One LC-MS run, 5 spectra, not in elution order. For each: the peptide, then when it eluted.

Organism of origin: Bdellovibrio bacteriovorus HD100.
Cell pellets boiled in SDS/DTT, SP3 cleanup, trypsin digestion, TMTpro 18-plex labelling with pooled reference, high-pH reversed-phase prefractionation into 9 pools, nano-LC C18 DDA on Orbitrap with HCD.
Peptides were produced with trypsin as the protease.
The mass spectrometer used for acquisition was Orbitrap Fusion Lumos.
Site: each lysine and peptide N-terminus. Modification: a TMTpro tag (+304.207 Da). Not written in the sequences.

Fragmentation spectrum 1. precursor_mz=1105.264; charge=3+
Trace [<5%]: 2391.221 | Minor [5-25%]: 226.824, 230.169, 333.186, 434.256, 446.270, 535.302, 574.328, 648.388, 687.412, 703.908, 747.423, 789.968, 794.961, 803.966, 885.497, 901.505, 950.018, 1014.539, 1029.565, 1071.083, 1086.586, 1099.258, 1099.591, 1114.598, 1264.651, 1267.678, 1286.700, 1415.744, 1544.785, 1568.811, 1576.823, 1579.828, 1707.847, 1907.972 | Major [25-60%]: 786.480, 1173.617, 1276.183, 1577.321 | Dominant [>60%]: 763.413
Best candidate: ETLDPNKSIYEELSGGADVIQLGTR
Match probability: 99%
Peaks accounted for: 333.186 (y3), 446.270 (y4), 574.328 (y5), 687.412 (y6), 786.480 (y7), 901.505 (y8), 1029.565 (y10), 1086.586 (y11), 1173.617 (y12), 1286.700 (y13), 1415.744 (y14), 1544.785 (y15), 1707.847 (y16), 1907.972 (y18), 1276.183 (y21^2), 434.256 (b1), 535.302 (b2), 648.388 (b3), 763.413 (b4), 703.908 (b7^2), 747.423 (b8^2), 803.966 (b9^2), 885.497 (b10^2), 950.018 (b11^2), 1014.539 (b12^2), 1071.083 (b13^2), 1114.598 (b14^2), 1264.651 (b18^2), 1267.678 (y21-17^2), 794.961 (b9-18^2), 1099.258 (precursor-18^3), 1099.591 (precursor-17^3)
Elution time: 84.2 minutes

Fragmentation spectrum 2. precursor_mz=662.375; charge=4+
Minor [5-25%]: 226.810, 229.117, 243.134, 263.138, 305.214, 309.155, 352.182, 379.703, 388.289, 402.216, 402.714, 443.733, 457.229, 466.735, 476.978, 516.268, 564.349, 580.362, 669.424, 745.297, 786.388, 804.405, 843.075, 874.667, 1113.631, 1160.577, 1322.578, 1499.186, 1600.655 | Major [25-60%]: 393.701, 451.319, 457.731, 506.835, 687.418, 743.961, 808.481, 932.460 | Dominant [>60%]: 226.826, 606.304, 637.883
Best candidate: EGDPTQVELVFDKEK
Match probability: 99%
Peaks accounted for: 451.319 (y1), 580.362 (y2), 506.835 (y3^2), 564.349 (y4^2), 637.883 (y5^2), 687.418 (y6^2), 743.961 (y7^2), 808.481 (y8^2), 606.304 (b3), 804.405 (b5), 932.460 (b6), 1160.577 (b8), 786.388 (b5-18), 229.117 (int(VE)), 243.134 (int(EL)), 305.214 (intact tag)
Elution time: 73.1 minutes

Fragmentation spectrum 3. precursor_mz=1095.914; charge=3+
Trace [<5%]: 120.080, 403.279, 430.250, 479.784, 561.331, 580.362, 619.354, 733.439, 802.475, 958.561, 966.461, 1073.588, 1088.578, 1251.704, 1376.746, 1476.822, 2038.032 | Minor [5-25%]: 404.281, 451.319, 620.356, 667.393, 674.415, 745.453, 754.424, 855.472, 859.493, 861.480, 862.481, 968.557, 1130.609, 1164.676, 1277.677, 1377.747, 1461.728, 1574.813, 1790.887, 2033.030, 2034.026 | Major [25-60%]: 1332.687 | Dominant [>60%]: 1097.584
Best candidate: QQLAGGVDGFVVNGTTGESPVLTSSEK
Match probability: 99%
Peaks accounted for: 451.319 (y1), 580.362 (y2), 667.393 (y3), 754.424 (y4), 855.472 (y5), 968.557 (y6), 1164.676 (y8), 1251.704 (y9), 561.331 (b2), 674.415 (b3), 745.453 (b4), 802.475 (b5), 859.493 (b6), 958.561 (b7), 1073.588 (b8), 1130.609 (b9), 1277.677 (b10), 1376.746 (b11), 120.080 (imm. F), 1377.747 (b11 M+1)
Elution time: 76.5 minutes

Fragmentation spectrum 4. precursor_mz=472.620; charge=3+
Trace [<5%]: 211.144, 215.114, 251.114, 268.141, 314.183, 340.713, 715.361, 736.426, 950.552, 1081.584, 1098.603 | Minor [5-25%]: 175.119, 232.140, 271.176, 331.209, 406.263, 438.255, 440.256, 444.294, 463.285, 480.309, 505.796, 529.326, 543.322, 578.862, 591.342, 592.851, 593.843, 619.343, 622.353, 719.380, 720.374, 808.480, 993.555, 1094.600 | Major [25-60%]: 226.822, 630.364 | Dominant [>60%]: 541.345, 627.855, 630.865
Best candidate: TGQQRPLVGR
Match probability: 99%
Peaks accounted for: 175.119 (y1), 232.140 (y2), 331.209 (y3), 444.294 (y4), 541.345 (y5), 271.176 (y5^2), 505.796 (y9^2), 406.263 (b1), 463.285 (b2), 591.342 (b3), 438.255 (b5^2), 543.322 (b7^2), 592.851 (b8^2), 215.114 (y2-17), 314.183 (y3-17), 340.713 (y6-17^2), 808.480 (y7-17), 993.555 (y9-17)
Elution time: 31.3 minutes

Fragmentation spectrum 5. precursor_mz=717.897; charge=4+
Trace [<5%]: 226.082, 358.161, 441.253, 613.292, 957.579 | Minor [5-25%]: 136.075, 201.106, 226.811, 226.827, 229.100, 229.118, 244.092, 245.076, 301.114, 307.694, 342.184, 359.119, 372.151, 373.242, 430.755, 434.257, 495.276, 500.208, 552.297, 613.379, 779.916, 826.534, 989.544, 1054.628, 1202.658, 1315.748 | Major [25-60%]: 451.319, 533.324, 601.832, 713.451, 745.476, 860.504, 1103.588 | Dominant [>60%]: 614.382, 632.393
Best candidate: EVVIDENVINEGAQPMLVYK
Match probability: 99%
Peaks accounted for: 451.319 (y1), 614.382 (y2), 307.694 (y2^2), 713.451 (y3), 826.534 (y4), 957.579 (y5), 1054.628 (y6), 434.257 (b1), 533.324 (b2), 632.393 (b3), 745.476 (b4), 860.504 (b5), 989.544 (b6), 1103.588 (b7), 1202.658 (b8), 1315.748 (b9), 201.106 (int(PM-28)), 226.082 (int(EN-18)), 229.100 (int(PM)), 229.118 (int(ID)), 244.092 (int(EN)), 245.076 (int(DE)), 301.114 (int(NEG)), 342.184 (int(PML)), 358.161 (int(IDE)), 359.119 (int(DEN)), 372.151 (int(NEGA)), 441.253 (int(PMLV)), 136.075 (imm. Y)
Elution time: 83.8 minutes